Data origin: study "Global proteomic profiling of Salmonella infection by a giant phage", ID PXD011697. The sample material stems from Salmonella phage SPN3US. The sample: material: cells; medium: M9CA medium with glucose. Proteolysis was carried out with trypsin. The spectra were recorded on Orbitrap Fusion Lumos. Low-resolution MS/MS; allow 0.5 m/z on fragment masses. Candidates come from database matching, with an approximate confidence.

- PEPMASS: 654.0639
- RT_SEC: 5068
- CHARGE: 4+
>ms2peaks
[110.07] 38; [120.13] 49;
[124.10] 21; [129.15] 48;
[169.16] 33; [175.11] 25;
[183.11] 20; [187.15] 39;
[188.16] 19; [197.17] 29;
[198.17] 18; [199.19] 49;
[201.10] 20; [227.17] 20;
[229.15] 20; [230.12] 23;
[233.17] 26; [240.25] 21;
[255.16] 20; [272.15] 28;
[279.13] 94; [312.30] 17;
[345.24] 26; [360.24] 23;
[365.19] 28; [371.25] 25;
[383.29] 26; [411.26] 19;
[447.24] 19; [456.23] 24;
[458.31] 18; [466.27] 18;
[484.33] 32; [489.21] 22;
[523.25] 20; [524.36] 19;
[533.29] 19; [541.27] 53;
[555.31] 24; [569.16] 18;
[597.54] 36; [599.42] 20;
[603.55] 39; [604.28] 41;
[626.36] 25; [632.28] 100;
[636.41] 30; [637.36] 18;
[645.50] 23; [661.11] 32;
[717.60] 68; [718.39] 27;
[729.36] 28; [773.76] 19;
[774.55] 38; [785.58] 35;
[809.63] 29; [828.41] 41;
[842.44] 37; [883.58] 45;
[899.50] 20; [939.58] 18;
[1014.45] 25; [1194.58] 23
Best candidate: GM(+15.99)AAC(+57.02)QTLFAILDSEQEKDEGKR
Match confidence: 90%
Modified residues: oxidation on M2 and carbamidomethylation on C5
Chemical formula: C108H177N31O40S2
Monoisotopic mass: 2612.2211 Da
Precursor mass error: +2.1 ppm
Explained intensity: 21%
Bond coverage: 10 of 22
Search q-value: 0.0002
Order not shown by the fragments: G1-T7, L8-F9, S14-K18, G21-K22
Peak labels: F immonium at 120.13; y1 at 175.11; b2-H2O at 187.15; y3 at 360.24; y4 at 489.21; y10^2+ at 603.55; y5 at 604.28; y11^2+ at 661.11; y12^2+ at 717.60; y13^2+ at 773.76; y14^2+ at 809.63; y16^2+ at 939.58